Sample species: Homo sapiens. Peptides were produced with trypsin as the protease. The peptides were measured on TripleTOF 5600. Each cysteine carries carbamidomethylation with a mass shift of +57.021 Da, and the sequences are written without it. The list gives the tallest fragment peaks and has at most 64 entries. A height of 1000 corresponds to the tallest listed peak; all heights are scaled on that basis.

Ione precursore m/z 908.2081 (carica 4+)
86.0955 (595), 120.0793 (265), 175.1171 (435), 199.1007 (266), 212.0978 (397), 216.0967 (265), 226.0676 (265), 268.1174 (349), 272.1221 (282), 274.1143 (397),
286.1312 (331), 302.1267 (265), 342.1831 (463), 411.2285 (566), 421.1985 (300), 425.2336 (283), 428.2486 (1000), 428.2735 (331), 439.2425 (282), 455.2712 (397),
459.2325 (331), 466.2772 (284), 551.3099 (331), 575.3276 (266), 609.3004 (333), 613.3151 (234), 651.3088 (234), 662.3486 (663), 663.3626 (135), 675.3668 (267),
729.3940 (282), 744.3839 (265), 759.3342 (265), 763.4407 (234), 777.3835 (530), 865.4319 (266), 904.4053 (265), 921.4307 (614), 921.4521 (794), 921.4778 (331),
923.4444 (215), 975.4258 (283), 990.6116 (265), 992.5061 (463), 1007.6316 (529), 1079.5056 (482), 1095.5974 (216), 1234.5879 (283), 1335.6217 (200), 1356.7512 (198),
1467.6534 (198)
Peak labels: 175.1171 is y1, 575.3276 is y5, 777.3835 is y7, 921.4521 is y9, 1079.5056 is y11, 1467.6534 is y15, 1007.6316 is b9, 411.2285 is y4-17, 904.4053 is y9-17, 551.3099 is b5-17, 990.6116 is b9-17, 216.0967 is SAG internal, 86.0955 is imm L/I, 120.0793 is imm F
Match: LLNQVLVNLPTSISQQTIAETDGDSAGSDSFPVGR - uncertain, 60%
Neutral mass: 3628.803 Da